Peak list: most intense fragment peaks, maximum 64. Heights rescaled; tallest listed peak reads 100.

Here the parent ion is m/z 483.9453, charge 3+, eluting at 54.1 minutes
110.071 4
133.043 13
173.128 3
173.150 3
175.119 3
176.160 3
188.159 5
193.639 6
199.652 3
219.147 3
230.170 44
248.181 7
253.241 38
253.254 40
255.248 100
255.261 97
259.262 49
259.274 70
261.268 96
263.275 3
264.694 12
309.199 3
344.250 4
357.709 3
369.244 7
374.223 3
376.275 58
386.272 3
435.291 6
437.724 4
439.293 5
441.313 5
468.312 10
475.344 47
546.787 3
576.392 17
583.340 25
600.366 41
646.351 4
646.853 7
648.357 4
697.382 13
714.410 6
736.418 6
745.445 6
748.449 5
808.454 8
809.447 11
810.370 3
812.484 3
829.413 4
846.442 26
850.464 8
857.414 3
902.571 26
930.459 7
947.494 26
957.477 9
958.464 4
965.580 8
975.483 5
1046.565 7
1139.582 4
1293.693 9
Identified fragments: y1+ (376.28) | y2+ (475.34) | y3+ (576.39) | y4+ (736.42) | y5+ (850.46) | b1+ (386.27) | b1++ (193.64) | b3+ (600.37) | b4+ (714.41) | b4++ (357.71) | b5++ (437.72) | b6+ (975.48) | b2-NH3+ (468.31) | b3-NH3+ (583.34) | b4-NH3+ (697.38) | b5-NH3+ (857.41) | b6-H2O+ (957.48) | b6-NH3+ (958.46) | a6+ (947.49) | C(cam) immonium (133.04) | tag ion (230.17)
Possible identities:
- (tmt)-RVDNC(cam)TVK(tmt) (confidence 0.99)
Elemental formula: C55[13C]8H110N16[15N]2O18S
Calculated monoisotopic mass: 1448.8175 Da
Mass error: -2.4 ppm
Explained intensity: 33%
Cleavages seen: 6 of 7
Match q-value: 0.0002

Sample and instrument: Organism of origin: Mytilus galloprovincialis. The sample: material: oocytes; multiplexed conditions: seawater control, DMSO 1.5 M, ethylene glycol 1.5 M, each cryoprotectant with flash freezing or monitored slow freezing; fraction: 5. Protein cleavage by trypsin. Analysis was carried out on LTQ Orbitrap Elite.